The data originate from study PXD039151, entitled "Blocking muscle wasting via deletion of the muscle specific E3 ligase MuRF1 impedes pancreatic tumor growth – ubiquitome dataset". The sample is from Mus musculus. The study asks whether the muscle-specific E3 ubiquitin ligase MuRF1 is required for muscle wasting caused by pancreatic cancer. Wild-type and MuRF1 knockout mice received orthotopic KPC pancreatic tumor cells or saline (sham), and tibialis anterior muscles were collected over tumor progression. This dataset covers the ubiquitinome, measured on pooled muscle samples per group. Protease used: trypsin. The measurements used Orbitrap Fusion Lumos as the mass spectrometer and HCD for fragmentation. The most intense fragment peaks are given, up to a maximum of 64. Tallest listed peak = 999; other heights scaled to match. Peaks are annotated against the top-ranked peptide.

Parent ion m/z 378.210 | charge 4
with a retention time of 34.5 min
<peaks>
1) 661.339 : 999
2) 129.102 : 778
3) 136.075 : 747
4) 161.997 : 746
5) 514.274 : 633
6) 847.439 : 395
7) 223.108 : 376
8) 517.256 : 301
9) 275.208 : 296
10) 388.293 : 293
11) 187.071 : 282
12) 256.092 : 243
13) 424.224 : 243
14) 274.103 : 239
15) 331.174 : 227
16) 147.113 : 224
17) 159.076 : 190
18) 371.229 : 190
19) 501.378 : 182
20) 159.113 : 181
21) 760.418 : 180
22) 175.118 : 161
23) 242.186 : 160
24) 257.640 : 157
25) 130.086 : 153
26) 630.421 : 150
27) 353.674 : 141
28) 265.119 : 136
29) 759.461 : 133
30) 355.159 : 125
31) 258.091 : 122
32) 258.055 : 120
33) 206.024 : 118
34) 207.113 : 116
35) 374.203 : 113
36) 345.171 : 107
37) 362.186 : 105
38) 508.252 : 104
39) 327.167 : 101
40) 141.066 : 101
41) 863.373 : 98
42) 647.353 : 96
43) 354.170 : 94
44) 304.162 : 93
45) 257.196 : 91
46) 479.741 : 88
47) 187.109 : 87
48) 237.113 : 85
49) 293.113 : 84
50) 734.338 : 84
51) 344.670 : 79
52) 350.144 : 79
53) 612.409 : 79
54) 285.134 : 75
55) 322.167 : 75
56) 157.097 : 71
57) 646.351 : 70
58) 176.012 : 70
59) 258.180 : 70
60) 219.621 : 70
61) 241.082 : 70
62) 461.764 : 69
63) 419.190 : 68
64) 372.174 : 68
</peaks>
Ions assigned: 147.113 -> y1; 275.208 -> y2; 388.293 -> y3; 501.378 -> y4; 630.421 -> y5; 759.461 -> y6; 461.764 -> y7(2+); 257.196 -> b2; 129.102 -> b2(2+); 130.086 -> y1-NH3; 258.180 -> y2-NH3; 612.409 -> y5-H2O; 371.229 -> y6-H2O(2+); 734.338 -> b6-NH3; 863.373 -> b7-NH3; 372.174 -> internal EEL; 136.075 -> Imm-Y
Suggested sequence: KKDESYEELLKK 0.99
PTMs: none
Molecular formula: C67H112N16O23
Calculated monoisotopic mass: 1508.8086 Da
Share of listed intensity explained: 30%
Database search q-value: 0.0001
Species: Mus musculus
Measured neutral mass: 1508.811 Da
Order not shown by the fragments: D3-S5